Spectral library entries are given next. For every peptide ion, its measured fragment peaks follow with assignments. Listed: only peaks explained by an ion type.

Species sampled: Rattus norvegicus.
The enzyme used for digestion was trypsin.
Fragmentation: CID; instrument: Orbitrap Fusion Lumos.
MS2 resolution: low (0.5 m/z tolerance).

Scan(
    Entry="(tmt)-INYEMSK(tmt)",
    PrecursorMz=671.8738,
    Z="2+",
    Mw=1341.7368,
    ions=[
    (315.25, 0.17, "a1"),
    (343.22, 0.23, "b1"),
    (376.28, 0.19, "y1"),
    (457.26, 0.21, "b2"),
    (463.33, 0.19, "y2"),
    (592.45, 0.15, "a3"),
    (594.39, 0.49, "y3"),
    (620.35, 0.14, "b3"),
    (663.14, 1.00, "precursor-H2O^2+"),
    (723.39, 0.20, "y4"),
    (749.34, 0.30, "b4"),
    (880.40, 0.15, "b5"),
    (886.41, 0.28, "y5"),
    (967.42, 0.13, "b6"),
    (983.52, 0.12, "y6-NH3"),
    (1000.51, 0.80, "y6")
]
)
Est. probability: 99%

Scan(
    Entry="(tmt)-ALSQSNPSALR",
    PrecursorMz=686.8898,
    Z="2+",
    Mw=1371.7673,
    ions=[
    (273.23, 0.12, "a1"),
    (301.21, 0.39, "b1"),
    (414.27, 0.39, "b2"),
    (501.26, 0.19, "b3"),
    (526.25, 0.15, "y5-NH3"),
    (543.27, 0.40, "y5"),
    (629.34, 0.28, "b4"),
    (640.37, 0.13, "y6-NH3"),
    (657.21, 0.16, "y6"),
    (678.03, 1.00, "precursor-H2O^2+"),
    (716.35, 0.19, "b5"),
    (744.42, 0.30, "y7"),
    (812.40, 0.11, "b6-H2O"),
    (830.49, 0.90, "b6"),
    (872.41, 0.24, "y8"),
    (959.51, 0.83, "y9"),
    (1014.51, 0.13, "b8"),
    (1072.58, 0.68, "y10"),
    (1085.62, 0.25, "b9"),
    (1198.69, 0.39, "b10")
]
)
Est. probability: 99%

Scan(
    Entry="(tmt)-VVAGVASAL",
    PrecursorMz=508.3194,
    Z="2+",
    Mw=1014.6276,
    ions=[
    (203.20, 0.33, "y2"),
    (290.19, 0.34, "y3"),
    (361.26, 0.63, "y4"),
    (655.42, 1.00, "b5"),
    (726.43, 0.90, "b6"),
    (795.47, 0.38, "b7-H2O"),
    (813.49, 0.92, "b7"),
    (884.52, 0.25, "b8")
]
)
Est. probability: 99%

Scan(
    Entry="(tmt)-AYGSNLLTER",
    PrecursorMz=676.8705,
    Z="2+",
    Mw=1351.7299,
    ions=[
    (273.11, 0.11, "a1"),
    (301.22, 0.25, "b1"),
    (388.12, 0.10, "y3-NH3"),
    (436.22, 0.25, "a2"),
    (464.23, 0.20, "b2"),
    (518.21, 0.09, "y4"),
    (521.28, 0.11, "b3"),
    (608.29, 0.09, "b4"),
    (631.44, 0.10, "y5"),
    (668.00, 1.00, "precursor-H2O^2+"),
    (722.32, 0.31, "b5"),
    (745.43, 0.10, "y6"),
    (807.38, 0.07, "a6"),
    (832.38, 0.08, "y7"),
    (835.38, 0.67, "b6"),
    (889.43, 0.49, "y8"),
    (931.51, 0.07, "b7-NH3"),
    (948.51, 0.59, "b7"),
    (1031.60, 0.07, "b8-H2O"),
    (1049.60, 0.24, "b8"),
    (1052.53, 0.81, "y9"),
    (1160.63, 0.15, "b9-H2O"),
    (1178.66, 0.56, "b9")
]
)
Est. probability: 99%

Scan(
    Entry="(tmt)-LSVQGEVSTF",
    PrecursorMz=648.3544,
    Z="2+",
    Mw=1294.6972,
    ions=[
    (267.13, 0.19, "y2"),
    (354.14, 0.21, "y3"),
    (453.15, 0.21, "y4"),
    (657.30, 0.14, "b4"),
    (843.48, 0.50, "b6"),
    (942.54, 1.00, "b7"),
    (953.40, 0.19, "y9"),
    (1029.54, 0.31, "b8")
]
)
Est. probability: 99%